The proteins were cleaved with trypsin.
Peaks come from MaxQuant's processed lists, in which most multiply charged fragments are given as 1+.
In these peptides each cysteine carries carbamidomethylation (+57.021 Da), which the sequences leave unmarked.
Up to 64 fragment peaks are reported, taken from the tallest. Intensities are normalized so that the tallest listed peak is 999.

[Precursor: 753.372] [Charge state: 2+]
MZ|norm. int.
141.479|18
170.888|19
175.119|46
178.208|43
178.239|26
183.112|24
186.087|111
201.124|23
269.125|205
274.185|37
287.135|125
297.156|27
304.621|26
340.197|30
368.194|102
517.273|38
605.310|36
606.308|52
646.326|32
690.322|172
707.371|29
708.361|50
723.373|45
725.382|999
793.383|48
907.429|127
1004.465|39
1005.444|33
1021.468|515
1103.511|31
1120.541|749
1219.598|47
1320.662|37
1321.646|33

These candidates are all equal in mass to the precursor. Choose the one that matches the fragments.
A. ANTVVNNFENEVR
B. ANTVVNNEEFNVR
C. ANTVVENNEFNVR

Candidate A.

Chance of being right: 99%
What each peak is:
m/z 1120.541: y9
m/z 1021.468: y8
m/z 269.125: b3-H2O
m/z 907.429: y7
m/z 287.135: b3
m/z 186.087: b2
m/z 368.194: b4-H2O
m/z 793.383: y6
m/z 1219.598: y10
m/z 175.119: y1
m/z 517.273: y4
m/z 274.185: y2
m/z 1320.662: y11
m/z 1103.511: b10
m/z 183.112: int(TV-H2O)
m/z 201.124: int(TV)